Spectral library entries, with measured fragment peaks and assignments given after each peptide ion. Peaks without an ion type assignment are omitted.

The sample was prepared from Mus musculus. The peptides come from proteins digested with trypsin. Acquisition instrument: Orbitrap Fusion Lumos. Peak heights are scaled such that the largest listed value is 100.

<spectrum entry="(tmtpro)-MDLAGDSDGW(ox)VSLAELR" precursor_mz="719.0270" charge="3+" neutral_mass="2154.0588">
<mass>158.09 159.09 175.12 244.09 288.20 305.21 436.25 488.28 551.28 601.36 664.36 688.40 735.40 787.46 792.42 907.45 971.53 989.54 1046.56 1109.51 1166.53 1248.61</mass>
<intensity>9 21 37 8 33 49 14 17 84 18 77 100 44 45 10 20 36 11 26 9 12 8</intensity>
<annotation>"y1-NH3" "immonium W" "y1" "internal AGD" "y2" "intact tag" "b1" "y4" "b2" "y5" "b3" "y6" "b4" "y7" "b5" "b6" "y8-H2O" "y8" "y9" "b8" "b9" "y11"</annotation>
</spectrum>
How sure: probable